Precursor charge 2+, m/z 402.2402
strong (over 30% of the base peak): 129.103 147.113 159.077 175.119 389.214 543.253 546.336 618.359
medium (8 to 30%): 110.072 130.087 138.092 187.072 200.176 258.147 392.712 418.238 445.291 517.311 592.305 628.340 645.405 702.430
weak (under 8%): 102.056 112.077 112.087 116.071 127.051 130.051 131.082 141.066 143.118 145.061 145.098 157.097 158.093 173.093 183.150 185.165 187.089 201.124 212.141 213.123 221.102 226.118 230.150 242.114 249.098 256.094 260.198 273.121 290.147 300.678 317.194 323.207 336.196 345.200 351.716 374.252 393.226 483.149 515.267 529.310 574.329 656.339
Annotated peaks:
112.087 imm(R-NH3)
129.103 y1-H2O
130.087 y1-NH3
131.082 a2
141.066 b2-H2O
147.113 y1
159.077 b2
230.150 a3
258.147 b3
323.207 y6++
351.716 y7++
374.252 y3
445.291 y4
529.310 y5-NH3
546.336 y5
645.405 y6
702.430 y7
Peptide: TGVTAARK
ID confidence: very strong, 99%
Modifications: none; Monoisotopic mass: 802.4661 Da; Mass error: -0.3 ppm; Share of listed intensity explained: 46%; Bond coverage: 6 of 7; From protein: DNA polymerase/3'-5' exonuclease PolX (polX, P94544); Organism: Bacillus subtilis; Measured neutral mass: 802.466 Da

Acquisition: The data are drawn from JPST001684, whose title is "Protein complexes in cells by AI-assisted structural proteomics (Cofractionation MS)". organism=Bacillus subtilis subsp. subtilis str. 168. Sample details: strain: 168. The protease here was trypsin. MS instrument: Q Exactive.